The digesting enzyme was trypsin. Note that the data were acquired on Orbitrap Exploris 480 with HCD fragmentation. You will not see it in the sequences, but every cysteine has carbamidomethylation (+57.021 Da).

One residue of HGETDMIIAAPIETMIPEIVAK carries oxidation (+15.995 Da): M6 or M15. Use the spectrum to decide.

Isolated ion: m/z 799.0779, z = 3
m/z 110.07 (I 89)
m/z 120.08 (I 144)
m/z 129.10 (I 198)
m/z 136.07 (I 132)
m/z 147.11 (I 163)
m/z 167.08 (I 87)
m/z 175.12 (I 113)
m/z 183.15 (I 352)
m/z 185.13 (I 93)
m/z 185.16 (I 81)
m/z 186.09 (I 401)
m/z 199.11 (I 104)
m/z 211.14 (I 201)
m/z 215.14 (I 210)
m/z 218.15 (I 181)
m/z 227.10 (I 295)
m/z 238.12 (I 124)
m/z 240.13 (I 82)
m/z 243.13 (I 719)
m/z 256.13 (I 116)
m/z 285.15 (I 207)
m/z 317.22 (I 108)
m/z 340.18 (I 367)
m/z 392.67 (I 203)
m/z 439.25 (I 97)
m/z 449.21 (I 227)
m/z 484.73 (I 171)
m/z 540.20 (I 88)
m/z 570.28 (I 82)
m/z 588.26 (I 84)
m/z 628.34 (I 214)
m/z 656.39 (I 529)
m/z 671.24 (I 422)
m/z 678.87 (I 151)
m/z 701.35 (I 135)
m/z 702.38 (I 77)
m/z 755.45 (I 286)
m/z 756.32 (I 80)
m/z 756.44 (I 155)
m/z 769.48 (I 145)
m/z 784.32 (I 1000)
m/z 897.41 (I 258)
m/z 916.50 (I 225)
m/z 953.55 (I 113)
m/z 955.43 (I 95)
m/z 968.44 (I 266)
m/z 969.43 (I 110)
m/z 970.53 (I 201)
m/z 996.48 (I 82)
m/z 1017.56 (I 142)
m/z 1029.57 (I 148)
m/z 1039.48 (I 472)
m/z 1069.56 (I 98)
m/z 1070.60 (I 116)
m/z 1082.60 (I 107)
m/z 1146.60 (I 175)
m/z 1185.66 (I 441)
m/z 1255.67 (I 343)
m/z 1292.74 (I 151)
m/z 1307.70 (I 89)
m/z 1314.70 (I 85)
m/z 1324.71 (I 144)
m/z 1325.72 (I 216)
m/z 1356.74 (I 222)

Placement on M15 fits b6 at 671.24, b7 at 784.32 and b10 at 1039.48; placement on M6 does not. Modification site M15, peptide HGETDMIIAAPIETM[Oxidation]IPEIVAK.

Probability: 99%
Annotation: 110.07 [Imm-H], 129.10 [y1-H2O], 147.11 [y1], 218.15 [y2], 240.13 [internal AAP], 317.22 [y3], 340.18 [internal PIE], 392.67 [b7(2+)], 449.21 [b8(2+)], 484.73 [b9(2+)], 540.20 [b5], 588.26 [internal PIETM[Oxidation]], 656.39 [y6], 671.24 [b6], 678.87 [y12(2+)], 701.35 [internal PIETM[Oxidation]I], 769.48 [y7], 784.32 [b7], 897.41 [b8], 968.44 [b9], 1017.56 [y9], 1039.48 [b10], 1082.60 [y10-CH4SO], 1146.60 [y10], 1292.74 [y12-CH4SO], 1356.74 [y12]
Probably mixed in: IEVPEIGEEVIEIK (2+, m/z 798.94): 243.13 [b2], 439.25 [b4], 916.50 [y8], 996.48 [b9], 1029.57 [y9], 1255.67 [y11]